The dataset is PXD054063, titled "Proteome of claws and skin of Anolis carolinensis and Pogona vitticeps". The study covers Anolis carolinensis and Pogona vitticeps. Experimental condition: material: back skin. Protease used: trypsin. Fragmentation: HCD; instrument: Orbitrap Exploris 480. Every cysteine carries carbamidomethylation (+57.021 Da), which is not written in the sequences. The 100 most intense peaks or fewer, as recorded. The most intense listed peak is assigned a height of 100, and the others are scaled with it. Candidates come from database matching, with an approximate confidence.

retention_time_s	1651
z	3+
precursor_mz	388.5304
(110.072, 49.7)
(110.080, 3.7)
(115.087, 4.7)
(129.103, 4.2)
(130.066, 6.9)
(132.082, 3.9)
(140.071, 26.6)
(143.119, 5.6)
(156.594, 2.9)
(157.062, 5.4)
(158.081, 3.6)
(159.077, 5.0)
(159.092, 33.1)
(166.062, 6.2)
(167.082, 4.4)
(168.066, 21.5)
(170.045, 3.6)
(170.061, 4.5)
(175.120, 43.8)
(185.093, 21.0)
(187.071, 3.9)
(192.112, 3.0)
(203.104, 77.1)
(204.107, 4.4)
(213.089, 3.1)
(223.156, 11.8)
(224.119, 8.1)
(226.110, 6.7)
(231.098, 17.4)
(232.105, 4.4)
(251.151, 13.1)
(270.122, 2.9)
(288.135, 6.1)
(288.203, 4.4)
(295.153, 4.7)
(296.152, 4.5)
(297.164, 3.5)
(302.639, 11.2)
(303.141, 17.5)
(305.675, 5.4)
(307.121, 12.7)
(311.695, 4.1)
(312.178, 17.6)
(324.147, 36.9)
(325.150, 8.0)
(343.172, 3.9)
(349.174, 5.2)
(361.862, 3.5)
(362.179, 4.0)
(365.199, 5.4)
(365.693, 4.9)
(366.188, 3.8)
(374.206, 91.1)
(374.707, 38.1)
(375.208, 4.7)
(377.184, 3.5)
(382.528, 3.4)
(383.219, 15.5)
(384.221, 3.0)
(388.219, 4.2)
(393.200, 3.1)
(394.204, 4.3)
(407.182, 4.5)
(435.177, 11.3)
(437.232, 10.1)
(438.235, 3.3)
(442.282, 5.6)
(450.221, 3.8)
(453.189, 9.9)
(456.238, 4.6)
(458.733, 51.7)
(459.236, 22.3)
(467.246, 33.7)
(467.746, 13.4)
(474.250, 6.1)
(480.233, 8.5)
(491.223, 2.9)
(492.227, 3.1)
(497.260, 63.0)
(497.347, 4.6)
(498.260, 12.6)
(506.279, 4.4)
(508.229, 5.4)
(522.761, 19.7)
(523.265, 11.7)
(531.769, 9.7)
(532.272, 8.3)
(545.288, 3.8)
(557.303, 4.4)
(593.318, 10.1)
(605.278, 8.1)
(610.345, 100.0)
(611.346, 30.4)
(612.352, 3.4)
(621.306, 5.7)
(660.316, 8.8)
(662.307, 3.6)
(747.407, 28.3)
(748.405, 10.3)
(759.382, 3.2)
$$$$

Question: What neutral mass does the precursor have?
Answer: M = (m/z − 1.00728) × 3 = 1162.569 Da.

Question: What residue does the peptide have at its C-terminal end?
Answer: That is arginine (R).

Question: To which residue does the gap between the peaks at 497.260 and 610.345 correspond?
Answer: The observed gap, 113.085, agrees with the residue mass of leucine or isoleucine (L/I), 113.084.

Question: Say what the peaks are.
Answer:
- y1 +R, 175.120
- y2 +H, 312.178
- y2(2+), 156.594
- y3 +A, 383.219
- y3(2+), 192.112
- y4 +N, 497.260
- y5 +L, 610.345
- y5(2+), 305.675
- y6 +H, 747.407
- y6(2+), 374.206
- y7(2+) +W, 467.246
- y8(2+) +E, 531.769
- b2 +TE, 231.098
- y2-NH3, 295.153
- y3-NH3, 366.188
- y4-NH3, 480.233
- y5-NH3, 593.318
- y5-NH3(2+), 297.164
- y6-NH3(2+), 365.693
- y7-NH3(2+), 458.733
- y8-H2O(2+), 522.761
- b2-H2O, 213.089
- a2, 203.104
- parent-H2O(3+), 382.528
- int(HL-CO), 223.156
- int(HL), 251.151
- int(WH-CO), 296.152
- int(WH), 324.147
- int(EWH-H2O), 435.177
- int(WHL), 437.232
- int(EWH), 453.189
- imm. H, 110.072
- imm. W, 159.092
- a2 M+1, 204.107
- int(WH) M+1, 325.150
- y6(2+) M+1, 374.707
- y6(2+) M+2, 375.208
- y3 M+1, 384.221
- int(WHL) M+1, 438.235
- y7-NH3(2+) M+1, 459.236
- y7(2+) M+1, 467.746
- y4 M+1, 498.260
- y8-H2O(2+) M+1, 523.265
- y8(2+) M+1, 532.272
- y5 M+1, 611.346
- y5 M+2, 612.352
- y6 M+1, 748.405

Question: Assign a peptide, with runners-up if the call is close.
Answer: TEWHLNAHR [99%]

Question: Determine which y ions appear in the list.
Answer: y1, y2, y3, y4, y5, y6, y7 and y8.

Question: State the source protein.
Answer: Collagen alpha-1(XII) chain isoform X1 (COL12A1, A0ABM5GDJ7, Pogona vitticeps), residues 1248 to 1256.

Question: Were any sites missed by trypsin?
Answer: None were missed.